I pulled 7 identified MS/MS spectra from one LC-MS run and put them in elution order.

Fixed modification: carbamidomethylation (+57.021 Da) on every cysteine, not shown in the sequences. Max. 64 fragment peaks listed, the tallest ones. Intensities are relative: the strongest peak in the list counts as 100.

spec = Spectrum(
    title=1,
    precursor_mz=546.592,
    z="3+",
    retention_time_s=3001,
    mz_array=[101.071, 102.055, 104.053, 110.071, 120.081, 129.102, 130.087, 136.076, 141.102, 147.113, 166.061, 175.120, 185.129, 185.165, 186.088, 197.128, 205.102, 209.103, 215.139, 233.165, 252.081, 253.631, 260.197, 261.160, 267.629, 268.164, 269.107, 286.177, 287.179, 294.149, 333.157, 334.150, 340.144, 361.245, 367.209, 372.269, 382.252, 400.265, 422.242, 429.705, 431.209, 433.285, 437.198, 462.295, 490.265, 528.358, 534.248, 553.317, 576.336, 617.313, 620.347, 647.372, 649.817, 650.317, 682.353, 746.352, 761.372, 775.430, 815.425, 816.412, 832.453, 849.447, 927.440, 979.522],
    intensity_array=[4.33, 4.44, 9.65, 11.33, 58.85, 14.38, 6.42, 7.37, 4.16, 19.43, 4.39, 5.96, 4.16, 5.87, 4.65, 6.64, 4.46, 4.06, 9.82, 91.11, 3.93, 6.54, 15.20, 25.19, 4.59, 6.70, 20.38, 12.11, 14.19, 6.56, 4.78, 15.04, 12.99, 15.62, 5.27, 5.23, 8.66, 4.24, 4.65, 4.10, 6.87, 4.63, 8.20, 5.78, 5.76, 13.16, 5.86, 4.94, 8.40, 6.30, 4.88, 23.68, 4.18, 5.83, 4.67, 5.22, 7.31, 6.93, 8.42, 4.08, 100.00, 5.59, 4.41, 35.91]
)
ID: MHAPPINMESVHM(ox)K - high
Precursor neutral mass: 1636.754 Da; Stretches of unproven order: M1-H2, I6-N7, S10-V11
Annotated peaks: 269.107 = b2+; 147.113 = y1+; 129.102 = y1-H2O+; 340.144 = b3+; 110.071 = Imm-H; 104.053 = Imm-M; 437.198 = b4+; 761.372 = b7+; 431.209 = y3+; 294.149 = y2+; 130.087 = y1-NH3+; 617.313 = y5+; 534.248 = b5+; 650.317 = y11++ iso1; 367.209 = y3-CH4SO+; 746.352 = y6+; 682.353 = y6-CH4SO+; 267.629 = b5++; 102.055 = Imm-E; 927.440 = y8-CH4SO+; 649.817 = y11++
Another precursor seems to contribute: IFGQANTTLK (2+, m/z 546.81): 260.197 = y2+; 261.160 = b2+; 361.245 = y3+; 462.295 = y4+; 576.336 = y5+; 647.372 = y6+; 775.430 = y7+; 832.453 = y8+; 979.522 = y9+

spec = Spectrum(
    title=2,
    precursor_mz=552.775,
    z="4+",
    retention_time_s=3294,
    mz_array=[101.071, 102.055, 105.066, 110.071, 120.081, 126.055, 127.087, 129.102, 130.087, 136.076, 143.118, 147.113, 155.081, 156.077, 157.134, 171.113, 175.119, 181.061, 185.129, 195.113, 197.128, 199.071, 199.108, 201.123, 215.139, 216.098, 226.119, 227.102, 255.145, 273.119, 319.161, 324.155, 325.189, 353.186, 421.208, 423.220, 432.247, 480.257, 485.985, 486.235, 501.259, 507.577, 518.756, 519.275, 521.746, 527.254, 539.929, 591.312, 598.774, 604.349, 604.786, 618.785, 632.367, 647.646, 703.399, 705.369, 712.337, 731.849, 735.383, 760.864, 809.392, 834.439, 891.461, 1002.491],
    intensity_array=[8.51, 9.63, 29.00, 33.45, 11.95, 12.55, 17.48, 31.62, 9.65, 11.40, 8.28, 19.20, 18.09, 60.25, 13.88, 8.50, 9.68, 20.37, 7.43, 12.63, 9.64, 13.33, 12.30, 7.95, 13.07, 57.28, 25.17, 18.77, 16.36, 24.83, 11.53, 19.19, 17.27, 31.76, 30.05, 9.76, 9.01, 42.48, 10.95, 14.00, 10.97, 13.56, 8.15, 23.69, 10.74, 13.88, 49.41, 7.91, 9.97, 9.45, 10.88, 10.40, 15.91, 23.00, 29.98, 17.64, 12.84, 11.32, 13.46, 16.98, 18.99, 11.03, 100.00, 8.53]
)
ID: LGPPPEPPGGLCHGHPQPQVH - high
Precursor neutral mass: 2207.071 Da; Stretches of unproven order: L1-G2, P4-E6, G9-L11, H13-H15, P16-Q17, P18-Q19
Annotated peaks: 156.077 = y1+; 539.929 = y15+++; 480.257 = y4+; 110.071 = Imm-H; 353.186 = y6++; 421.208 = internal PPPE; 647.646 = y18+++; 324.155 = internal PPE; 809.392 = y15++; 705.369 = y6+; 325.189 = internal PQV; 760.864 = y14++; 255.145 = y2+; 486.235 = y18++++ iso1; 507.577 = y14+++; 712.337 = y13++; 485.985 = y18++++; 598.774 = y10++; 102.055 = Imm-E; 101.071 = Imm-Q; 171.113 = b2+; 143.118 = a2+; 518.756 = y9++; 591.312 = b6+

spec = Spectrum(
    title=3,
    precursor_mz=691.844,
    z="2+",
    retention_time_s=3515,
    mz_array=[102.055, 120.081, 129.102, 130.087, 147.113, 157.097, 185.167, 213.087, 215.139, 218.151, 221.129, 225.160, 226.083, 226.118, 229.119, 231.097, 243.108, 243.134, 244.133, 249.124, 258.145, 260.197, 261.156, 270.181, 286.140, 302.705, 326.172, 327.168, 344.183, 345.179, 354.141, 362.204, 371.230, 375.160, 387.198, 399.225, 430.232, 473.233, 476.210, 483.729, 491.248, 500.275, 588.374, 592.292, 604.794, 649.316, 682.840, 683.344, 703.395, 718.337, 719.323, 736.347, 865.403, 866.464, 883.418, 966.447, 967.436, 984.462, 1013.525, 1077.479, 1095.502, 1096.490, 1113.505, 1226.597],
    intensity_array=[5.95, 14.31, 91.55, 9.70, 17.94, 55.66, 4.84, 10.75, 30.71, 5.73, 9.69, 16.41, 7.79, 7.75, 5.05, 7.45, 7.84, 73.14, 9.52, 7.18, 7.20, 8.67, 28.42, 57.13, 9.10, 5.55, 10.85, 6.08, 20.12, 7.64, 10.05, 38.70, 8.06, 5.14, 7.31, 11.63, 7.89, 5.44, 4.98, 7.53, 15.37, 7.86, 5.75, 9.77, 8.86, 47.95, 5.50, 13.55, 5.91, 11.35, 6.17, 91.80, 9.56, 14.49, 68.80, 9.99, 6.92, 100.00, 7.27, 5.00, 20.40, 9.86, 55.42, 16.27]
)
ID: GVLETFSGTETNK - high
Precursor neutral mass: 1381.673 Da; Stretches of unproven order: G1-V2
Annotated peaks: 984.462 = y9+; 736.347 = y7+; 129.102 = a2+; 243.134 = internal LE; 883.418 = y8+; 270.181 = b3+; 157.097 = b2+; 1113.505 = y10+; 649.316 = y6+; 362.204 = y3+; 215.139 = internal LE-CO; 261.156 = y2+; 1095.502 = y10-H2O+; 344.183 = internal LET; 147.113 = y1+; 1226.597 = y11+; 491.248 = y4+; 120.081 = Imm-F; 399.225 = b4+; 718.337 = y7-H2O+; 326.172 = internal LET-H2O; 213.087 = internal ET-H2O; 966.447 = y9-H2O+; 1096.490 = y10-NH3+; 592.292 = y5+; 130.087 = y1-NH3+; 221.129 = internal TF-CO; 865.403 = y8-H2O+; 244.133 = y2-NH3+; 604.794 = y11-H2O++; 371.230 = a4+; 500.275 = b5+; 345.179 = y3-NH3+; 483.729 = y9-H2O++; 231.097 = internal ET; 249.124 = internal TF; 967.436 = y9-NH3+; 719.323 = y7-NH3+; 102.055 = Imm-E; 682.840 = parent-H2O++; 473.233 = y4-H2O+
Another precursor seems to contribute: QNQFYDTQVIK (2+, m/z 692.35): 243.108 = b2+; 260.197 = y2+; 588.374 = y5+; 703.395 = y6+; 866.464 = y7+; 1013.525 = y8+

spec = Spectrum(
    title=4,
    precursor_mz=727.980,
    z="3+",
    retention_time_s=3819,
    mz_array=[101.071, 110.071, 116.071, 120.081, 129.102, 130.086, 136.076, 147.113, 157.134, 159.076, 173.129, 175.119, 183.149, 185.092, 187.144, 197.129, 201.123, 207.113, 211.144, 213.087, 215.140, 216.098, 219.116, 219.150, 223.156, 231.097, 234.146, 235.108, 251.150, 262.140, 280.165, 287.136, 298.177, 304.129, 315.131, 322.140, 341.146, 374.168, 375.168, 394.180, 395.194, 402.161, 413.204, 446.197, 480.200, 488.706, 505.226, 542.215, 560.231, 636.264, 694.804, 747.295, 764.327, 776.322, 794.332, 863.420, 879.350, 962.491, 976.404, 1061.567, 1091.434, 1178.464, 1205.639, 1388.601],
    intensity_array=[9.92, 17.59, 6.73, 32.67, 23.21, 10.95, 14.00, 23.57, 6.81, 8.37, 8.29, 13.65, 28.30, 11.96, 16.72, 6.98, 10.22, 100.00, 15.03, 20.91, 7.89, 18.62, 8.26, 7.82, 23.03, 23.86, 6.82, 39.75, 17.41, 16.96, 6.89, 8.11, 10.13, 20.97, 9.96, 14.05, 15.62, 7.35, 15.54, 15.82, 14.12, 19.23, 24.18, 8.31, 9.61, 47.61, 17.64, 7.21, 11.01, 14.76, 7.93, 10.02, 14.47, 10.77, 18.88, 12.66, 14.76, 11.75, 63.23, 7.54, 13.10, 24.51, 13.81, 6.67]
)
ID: SFSASQADPLSDPDQMNEDK - high
Precursor neutral mass: 2180.918 Da; Stretches of unproven order: S1-F2, A4-D8, P9-L10, N17-E18
Annotated peaks: 207.113 = a2+; 976.404 = y8+; 488.706 = y8++; 235.108 = b2+; 120.081 = Imm-F; 183.149 = internal PL-CO; 1178.464 = y10+; 413.204 = internal DPLS; 147.113 = y1+; 129.102 = y1-H2O+; 304.129 = b3-H2O+; 213.087 = internal DP; 402.161 = internal SQAD; 794.332 = b8+; 216.098 = internal SQ; 505.226 = y4+; 262.140 = y2+; 341.146 = internal PDQ; 375.168 = b4-H2O+; 211.144 = internal PL; 636.264 = y5+; 879.350 = y7+; 764.327 = y6+; 322.140 = b3+; 1091.434 = y9+; 185.092 = internal DP-CO; 130.086 = y1-NH3+; 776.322 = b8-H2O+; 201.123 = internal LS; 298.177 = internal PLS; 747.295 = y6-NH3+; 315.131 = internal QAD; 101.071 = Imm-Q; 159.076 = internal SA; 173.129 = internal LS-CO; 287.136 = internal ASQ; 694.804 = y12++; 374.168 = internal SASQ; 280.165 = internal PLS-H2O; 1388.601 = y12+

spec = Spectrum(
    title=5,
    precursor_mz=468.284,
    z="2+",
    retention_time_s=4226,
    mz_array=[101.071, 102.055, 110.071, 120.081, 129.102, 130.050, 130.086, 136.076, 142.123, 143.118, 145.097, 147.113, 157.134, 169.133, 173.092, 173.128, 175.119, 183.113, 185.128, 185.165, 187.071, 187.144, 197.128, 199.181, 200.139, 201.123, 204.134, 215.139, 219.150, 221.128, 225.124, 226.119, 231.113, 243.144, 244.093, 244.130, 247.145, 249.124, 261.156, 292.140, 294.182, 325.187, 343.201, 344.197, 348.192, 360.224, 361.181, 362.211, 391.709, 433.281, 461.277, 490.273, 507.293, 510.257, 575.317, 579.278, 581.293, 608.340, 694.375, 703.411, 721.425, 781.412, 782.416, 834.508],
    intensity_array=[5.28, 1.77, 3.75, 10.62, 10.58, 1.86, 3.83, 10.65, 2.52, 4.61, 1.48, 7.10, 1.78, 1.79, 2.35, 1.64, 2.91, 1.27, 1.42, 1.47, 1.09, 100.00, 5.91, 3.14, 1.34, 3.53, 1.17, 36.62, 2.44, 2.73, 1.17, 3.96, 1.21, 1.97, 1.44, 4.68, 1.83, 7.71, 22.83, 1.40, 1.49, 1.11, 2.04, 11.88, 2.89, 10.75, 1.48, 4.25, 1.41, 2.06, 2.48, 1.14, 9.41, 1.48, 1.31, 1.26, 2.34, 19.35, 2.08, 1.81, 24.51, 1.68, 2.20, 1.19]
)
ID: TLITFVNK - high
Precursor neutral mass: 934.553 Da; Stretches of unproven order: none
Annotated peaks: 187.144 = a2+; 215.139 = b2+; 721.425 = y6+; 261.156 = y2+; 608.340 = y5+; 360.224 = y3+; 120.081 = Imm-F; 129.102 = y1-H2O+; 507.293 = y4+; 249.124 = internal TF; 147.113 = y1+; 197.128 = b2-H2O+; 244.130 = y2-NH3+; 130.086 = y1-NH3+; 348.192 = internal TFV; 221.128 = internal TF-CO; 461.277 = internal ITFV; 219.150 = internal FV-CO; 343.201 = y3-NH3+; 243.144 = y2-H2O+; 247.145 = internal FV; 703.411 = y6-H2O+; 231.113 = internal TF-H2O; 834.508 = y7+

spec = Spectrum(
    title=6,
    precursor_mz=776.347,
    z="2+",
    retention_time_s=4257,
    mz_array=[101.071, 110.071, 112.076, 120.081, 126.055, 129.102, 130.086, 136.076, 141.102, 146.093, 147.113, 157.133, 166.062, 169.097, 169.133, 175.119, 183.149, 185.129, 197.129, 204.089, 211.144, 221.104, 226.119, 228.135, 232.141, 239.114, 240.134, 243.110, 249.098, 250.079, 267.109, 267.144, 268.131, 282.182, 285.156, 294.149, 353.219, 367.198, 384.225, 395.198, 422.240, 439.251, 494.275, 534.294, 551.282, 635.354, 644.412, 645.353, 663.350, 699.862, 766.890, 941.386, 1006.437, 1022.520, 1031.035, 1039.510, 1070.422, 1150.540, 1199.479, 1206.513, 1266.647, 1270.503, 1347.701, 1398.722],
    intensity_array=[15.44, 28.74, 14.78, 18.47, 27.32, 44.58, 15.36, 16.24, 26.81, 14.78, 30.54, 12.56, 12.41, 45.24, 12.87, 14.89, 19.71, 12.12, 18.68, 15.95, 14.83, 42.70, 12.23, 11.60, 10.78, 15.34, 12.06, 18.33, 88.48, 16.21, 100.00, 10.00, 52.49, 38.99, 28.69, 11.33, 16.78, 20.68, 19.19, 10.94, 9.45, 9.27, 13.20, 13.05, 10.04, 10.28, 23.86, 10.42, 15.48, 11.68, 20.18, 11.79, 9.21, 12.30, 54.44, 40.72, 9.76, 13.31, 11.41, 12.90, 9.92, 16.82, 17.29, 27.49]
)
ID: APLAEEWDNMTM(ox)K - high
Precursor neutral mass: 1550.679 Da; Stretches of unproven order: A1-P2, W7-M10
Annotated peaks: 169.097 = b2+; 129.102 = y1-H2O+; 282.182 = b3+; 147.113 = y1+; 141.102 = a2+; 1270.503 = y10+; 353.219 = b4+; 130.086 = y1-NH3+; 1206.513 = y10-CH4SO+; 941.386 = y7+; 1199.479 = y9+; 294.149 = y2+; 395.198 = y3+; 1070.422 = y8+; 1006.437 = y8-CH4SO+

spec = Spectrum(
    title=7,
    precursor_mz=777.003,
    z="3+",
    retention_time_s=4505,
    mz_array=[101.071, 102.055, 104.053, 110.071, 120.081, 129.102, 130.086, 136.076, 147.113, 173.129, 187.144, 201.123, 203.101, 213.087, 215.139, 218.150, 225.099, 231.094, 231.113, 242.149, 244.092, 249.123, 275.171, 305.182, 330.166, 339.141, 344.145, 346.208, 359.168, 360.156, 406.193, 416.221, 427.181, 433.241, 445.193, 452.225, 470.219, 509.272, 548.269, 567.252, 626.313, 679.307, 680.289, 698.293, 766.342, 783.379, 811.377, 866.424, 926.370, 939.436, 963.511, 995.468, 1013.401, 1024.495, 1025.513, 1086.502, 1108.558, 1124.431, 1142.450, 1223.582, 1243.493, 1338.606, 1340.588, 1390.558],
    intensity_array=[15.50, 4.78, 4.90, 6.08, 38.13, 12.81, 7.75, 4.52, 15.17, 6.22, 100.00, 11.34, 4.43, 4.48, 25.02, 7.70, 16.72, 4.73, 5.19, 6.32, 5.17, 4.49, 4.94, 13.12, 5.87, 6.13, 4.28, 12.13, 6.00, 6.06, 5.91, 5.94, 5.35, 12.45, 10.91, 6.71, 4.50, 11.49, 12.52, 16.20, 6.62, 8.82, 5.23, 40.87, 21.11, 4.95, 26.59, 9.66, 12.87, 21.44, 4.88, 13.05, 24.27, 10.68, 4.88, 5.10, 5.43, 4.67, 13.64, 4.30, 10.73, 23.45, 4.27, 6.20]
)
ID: SHNLDMIQFTESCSMDQSAK - high
Precursor neutral mass: 2327.987 Da; Stretches of unproven order: S1-H2
Annotated peaks: 698.293 = b6+; 120.081 = Imm-F; 811.377 = b7+; 1013.401 = y9+; 939.436 = b8+; 766.342 = y7+; 225.099 = b2+; 567.252 = b5+; 101.071 = Imm-Q; 147.113 = y1+; 1142.450 = y10+; 305.182 = y3+; 926.370 = y8+; 129.102 = y1-H2O+; 548.269 = y5+; 433.241 = y4+; 201.123 = y2-NH3+; 1243.493 = y11+; 679.307 = y6+; 130.086 = y1-NH3+; 218.150 = y2+; 452.225 = b4+; 242.149 = internal IQ; 1390.558 = y12+; 339.141 = b3+; 110.071 = Imm-H; 360.156 = internal LDM; 406.193 = b7++; 680.289 = b6-H2O+; 231.113 = internal FT-H2O; 244.092 = internal DQ; 1086.502 = b9+; 783.379 = a7+; 104.053 = Imm-M; 102.055 = Imm-E; 1124.431 = y10-H2O+; 470.219 = b8++; 249.123 = internal FT

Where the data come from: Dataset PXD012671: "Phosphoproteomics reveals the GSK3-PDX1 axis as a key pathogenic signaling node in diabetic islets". The study's record names Homo sapiens and Mus musculus. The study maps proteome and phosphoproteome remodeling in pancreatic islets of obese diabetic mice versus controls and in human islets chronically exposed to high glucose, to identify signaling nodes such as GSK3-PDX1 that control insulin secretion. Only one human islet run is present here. Sample details: material: pancreatic islets. Digested with trypsin. Fragmentation by HCD; spectra measured on Q Exactive.